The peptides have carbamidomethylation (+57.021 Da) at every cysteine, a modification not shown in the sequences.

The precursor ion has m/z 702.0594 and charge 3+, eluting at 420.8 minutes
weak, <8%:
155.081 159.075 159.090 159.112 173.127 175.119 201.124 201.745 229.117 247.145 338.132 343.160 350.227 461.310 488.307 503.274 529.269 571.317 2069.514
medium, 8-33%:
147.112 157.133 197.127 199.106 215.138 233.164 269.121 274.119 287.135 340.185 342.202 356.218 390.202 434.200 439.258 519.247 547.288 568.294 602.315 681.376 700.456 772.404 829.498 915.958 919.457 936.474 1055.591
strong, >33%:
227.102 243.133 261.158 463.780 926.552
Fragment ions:
mz,ion
147.112,y1+ +K
488.307,y4+ +EIV
700.456,y6+ +LV
829.498,y7+ +E
926.552,y8+ +P
463.780,y8++
1055.591,y9+ +E
159.075,b2+ +AS
287.135,b3+ +Q
434.200,b4+ +F
547.288,b5+ +I
936.474,b8+ +FLE
269.121,b3-H2O+
529.269,b5-H2O+
919.457,b8-NH3+
199.106,internal EP-CO
215.138,internal LE-CO
227.102,internal EP
229.117,internal VE
233.164,internal FI-CO
243.133,internal LE
261.158,internal FI
340.185,internal LEP
342.202,internal ELV
356.218,internal LEL
390.202,internal FLE
568.294,internal PELVE
681.376,internal PELVEI
Call: ASQFIFLELEPELVEIVK
Reliability: firm, 99%
Modified residues: none; Monoisotopic mass: 2103.1504 Da; Explained intensity: 76%; Cleavages seen: 11 of 17; Protein match: Dynamin N-terminal domain-containing protein (TRIADDRAFT_54953, B3RTG1); Residues the ladder does not order: A1-S2, F6-E8, L13-V14, E15-V17

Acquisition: The sample material stems from Trichoplax sp. H2. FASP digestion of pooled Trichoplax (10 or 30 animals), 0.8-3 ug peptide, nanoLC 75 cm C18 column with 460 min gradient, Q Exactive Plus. Sample conditions: material: whole animals. Protein digestion was performed with trypsin. Ion dissociation was performed by HCD.